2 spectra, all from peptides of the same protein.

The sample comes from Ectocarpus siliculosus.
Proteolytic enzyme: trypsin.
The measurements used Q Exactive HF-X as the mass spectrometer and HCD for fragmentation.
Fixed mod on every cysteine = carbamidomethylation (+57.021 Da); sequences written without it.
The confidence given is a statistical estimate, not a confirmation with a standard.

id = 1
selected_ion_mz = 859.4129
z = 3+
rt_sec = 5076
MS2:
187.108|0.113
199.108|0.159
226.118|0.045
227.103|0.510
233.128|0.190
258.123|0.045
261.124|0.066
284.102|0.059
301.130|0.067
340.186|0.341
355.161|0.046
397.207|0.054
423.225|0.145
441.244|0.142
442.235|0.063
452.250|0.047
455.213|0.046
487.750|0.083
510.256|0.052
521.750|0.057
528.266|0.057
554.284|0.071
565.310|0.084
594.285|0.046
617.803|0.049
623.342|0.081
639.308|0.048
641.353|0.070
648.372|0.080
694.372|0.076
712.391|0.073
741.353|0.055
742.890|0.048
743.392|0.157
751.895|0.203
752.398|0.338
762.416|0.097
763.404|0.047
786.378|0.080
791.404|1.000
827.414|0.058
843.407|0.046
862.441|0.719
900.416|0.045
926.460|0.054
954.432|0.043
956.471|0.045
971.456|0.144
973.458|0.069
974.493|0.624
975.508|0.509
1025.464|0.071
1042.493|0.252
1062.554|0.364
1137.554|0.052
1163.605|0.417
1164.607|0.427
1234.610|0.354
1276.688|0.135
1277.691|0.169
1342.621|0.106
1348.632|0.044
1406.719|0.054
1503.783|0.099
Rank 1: APGELGNFGQAWNPYPDNPVAFSK 0.99
Explained peaks: [(226.118, "b3"), (355.161, "b4"), (397.207, "int. PGEL"), (452.250, "y4"), (487.750, "y9^2+"), (594.285, "int. PDNPVA"), (617.803, "y11^2+"), (639.308, "b7"), (648.372, "y6"), (762.416, "y7"), (786.378, "b8"), (954.432, "b10-NH3"), (971.456, "b10"), (974.493, "y9"), (1025.464, "b11-NH3"), (1042.493, "b11"), (1137.554, "y10"), (1234.610, "y11"), (1342.621, "b13")]
Looks chimeric with: DVPELTSLAPEGSVFR, charge 2, m/z 858.95; its peaks: b5 554.284, y5 565.310, y7 791.404, y8 862.441, y10 1062.554, y11 1163.605, y12 1276.688

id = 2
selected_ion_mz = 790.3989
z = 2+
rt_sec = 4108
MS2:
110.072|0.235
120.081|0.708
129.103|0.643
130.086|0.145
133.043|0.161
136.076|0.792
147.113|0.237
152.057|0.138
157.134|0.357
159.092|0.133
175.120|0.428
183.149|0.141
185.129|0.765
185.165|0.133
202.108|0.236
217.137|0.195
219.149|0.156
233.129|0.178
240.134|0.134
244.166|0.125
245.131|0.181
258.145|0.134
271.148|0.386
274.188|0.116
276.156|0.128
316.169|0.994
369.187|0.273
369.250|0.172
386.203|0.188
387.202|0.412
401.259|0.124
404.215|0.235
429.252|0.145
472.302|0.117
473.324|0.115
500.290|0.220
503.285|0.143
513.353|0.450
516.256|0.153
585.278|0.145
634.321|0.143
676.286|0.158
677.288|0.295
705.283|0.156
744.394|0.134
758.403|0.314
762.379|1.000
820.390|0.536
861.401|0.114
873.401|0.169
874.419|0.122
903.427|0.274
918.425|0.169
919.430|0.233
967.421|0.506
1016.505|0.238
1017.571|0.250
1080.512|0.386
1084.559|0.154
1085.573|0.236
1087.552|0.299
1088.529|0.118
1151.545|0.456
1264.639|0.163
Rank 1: LAMLAIM[Oxidation]GEMVQEK 0.99
Explained peaks: [(129.103, "y1-H2O"), (130.086, "y1-NH3"), (147.113, "y1"), (157.134, "a2"), (185.129, "b2"), (258.145, "y2-H2O"), (276.156, "y2"), (316.169, "b3"), (386.203, "y3-H2O"), (401.259, "a4"), (404.215, "y3"), (429.252, "b4"), (500.290, "b5"), (503.285, "y4"), (634.321, "y5"), (758.403, "p-CH4SO^2+"), (820.390, "y7"), (903.427, "y8-CH4SO"), (967.421, "y8"), (1016.505, "y9-CH4SO"), (1080.512, "y9"), (1087.552, "y10-CH4SO"), (1151.545, "y10"), (1264.639, "y11")]

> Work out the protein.
Light harvesting complex protein (LHCP29, D7FPU8).

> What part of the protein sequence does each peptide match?
APGELGNFGQAWNPYPDNPVAFSK (144-167), LAMLAIMGEMVQEK (178-191).

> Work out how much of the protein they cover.
Out of 216 residues, 38; that is 18%.